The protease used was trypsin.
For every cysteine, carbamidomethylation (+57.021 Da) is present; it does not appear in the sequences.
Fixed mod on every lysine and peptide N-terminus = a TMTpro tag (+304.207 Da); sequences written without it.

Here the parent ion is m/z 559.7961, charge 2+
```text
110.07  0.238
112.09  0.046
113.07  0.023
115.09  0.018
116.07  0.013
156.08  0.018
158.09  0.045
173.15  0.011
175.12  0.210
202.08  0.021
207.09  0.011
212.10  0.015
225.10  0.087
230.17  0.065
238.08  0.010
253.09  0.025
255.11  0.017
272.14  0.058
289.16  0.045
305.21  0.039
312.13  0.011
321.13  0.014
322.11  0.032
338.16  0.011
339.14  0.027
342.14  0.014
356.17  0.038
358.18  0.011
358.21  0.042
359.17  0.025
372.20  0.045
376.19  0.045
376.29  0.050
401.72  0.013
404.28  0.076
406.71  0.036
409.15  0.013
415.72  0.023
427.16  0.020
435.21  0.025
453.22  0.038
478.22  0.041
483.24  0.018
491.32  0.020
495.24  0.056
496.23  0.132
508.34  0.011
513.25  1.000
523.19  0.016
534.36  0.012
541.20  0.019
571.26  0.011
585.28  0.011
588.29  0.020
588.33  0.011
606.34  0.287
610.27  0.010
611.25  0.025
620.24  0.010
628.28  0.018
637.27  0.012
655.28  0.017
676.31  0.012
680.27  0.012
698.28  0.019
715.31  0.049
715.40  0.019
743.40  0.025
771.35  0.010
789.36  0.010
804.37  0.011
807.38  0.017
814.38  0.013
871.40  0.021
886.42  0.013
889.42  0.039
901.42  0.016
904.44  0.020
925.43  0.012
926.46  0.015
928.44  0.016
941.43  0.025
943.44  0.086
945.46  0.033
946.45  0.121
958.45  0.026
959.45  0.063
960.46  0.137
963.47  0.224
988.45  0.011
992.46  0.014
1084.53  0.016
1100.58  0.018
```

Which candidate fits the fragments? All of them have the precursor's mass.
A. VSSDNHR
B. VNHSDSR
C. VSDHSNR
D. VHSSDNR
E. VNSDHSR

Chosen: C (VSDHSNR).

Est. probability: 0.99
Peak identities:
- 110.07: imm(H)
- 112.09: imm(R-NH3)
- 158.09: y1-NH3
- 175.12: y1
- 202.08: int. SN
- 207.09: int. HS-H2O
- 225.10: int. HS
- 253.09: int. DH
- 272.14: y2-NH3
- 289.16: y2
- 305.21: whole tag
- 321.13: int. HSN-H2O
- 339.14: int. HSN
- 358.18: y3-H2O
- 359.17: y3-NH3
- 372.20: b4^2
- 376.19: y3
- 376.29: a1
- 404.28: b1
- 406.71: b5-H2O^2
- 415.72: b5^2
- 427.16: int. SDHS
- 491.32: b2
- 495.24: y4-H2O
- 496.23: y4-NH3
- 513.25: y4
- 588.33: b3-H2O
- 606.34: b3
- 610.27: y5-H2O
- 611.25: y5-NH3
- 628.28: y5
- 698.28: y6-NH3
- 715.31: y6
- 715.40: a4
- 743.40: b4
- 926.46: b6-H2O